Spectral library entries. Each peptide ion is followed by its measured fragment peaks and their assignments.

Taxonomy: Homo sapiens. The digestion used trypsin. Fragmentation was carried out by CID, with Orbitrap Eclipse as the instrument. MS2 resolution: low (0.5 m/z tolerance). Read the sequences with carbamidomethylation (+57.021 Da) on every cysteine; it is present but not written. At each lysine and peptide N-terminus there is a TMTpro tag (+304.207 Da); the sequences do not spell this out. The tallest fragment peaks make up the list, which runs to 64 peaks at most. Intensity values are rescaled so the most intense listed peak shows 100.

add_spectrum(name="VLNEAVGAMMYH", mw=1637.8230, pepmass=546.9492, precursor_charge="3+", msms=[
    (465.90, 100, "b6++"),
    (709.31, 82, "y6+"),
    (416.39, 73, "b5++"),
    (529.68, 45, "b8++"),
    (494.39, 45, "b7++"),
    (710.33, 32, "y6+ M+1"),
    (831.53, 28, "b5+"),
    (380.83, 22, "b4++"),
    (530.41, 20),
    (595.50, 20, "b9++"),
    (581.22, 19, "y4+"),
    (808.35, 19, "y7+"),
    (450.22, 18, "y3+"),
    (523.45, 17),
    (652.31, 16, "y5+"),
    (404.78, 15, "y7++"),
    (661.11, 12, "b10++"),
    (451.37, 10),
    (832.50, 10, "b5+ M+1"),
    (711.32, 8),
    (809.35, 8, "y7+ M+1"),
    (538.10, 8),
    (760.48, 7, "b4+"),
    (466.87, 7),
    (519.39, 7),
    (596.39, 6),
    (582.26, 6, "y4+ M+1"),
    (319.17, 6, "y2+"),
    (434.32, 5),
    (456.59, 5),
    (457.32, 5),
    (387.34, 5),
    (653.31, 4, "y5+ M+1"),
    (517.43, 4, "b2+"),
    (531.69, 4),
    (535.43, 4),
    (511.01, 4),
    (541.10, 4),
    (495.34, 4),
    (742.28, 4),
    (514.04, 4),
    (417.38, 3),
    (440.15, 3),
    (743.04, 3),
    (447.33, 3),
    (475.35, 3),
    (431.02, 3),
    (631.46, 3, "b3+"),
    (474.65, 3),
    (586.51, 3),
    (524.61, 3),
    (415.59, 3),
    (480.85, 3),
    (879.34, 3, "y8+"),
    (591.37, 3),
    (623.52, 3),
    (810.34, 3),
    (645.80, 3),
    (498.63, 3),
    (508.44, 3),
    (414.55, 2),
    (407.58, 2),
    (472.35, 2),
    (323.27, 2)
])
How sure: 0.99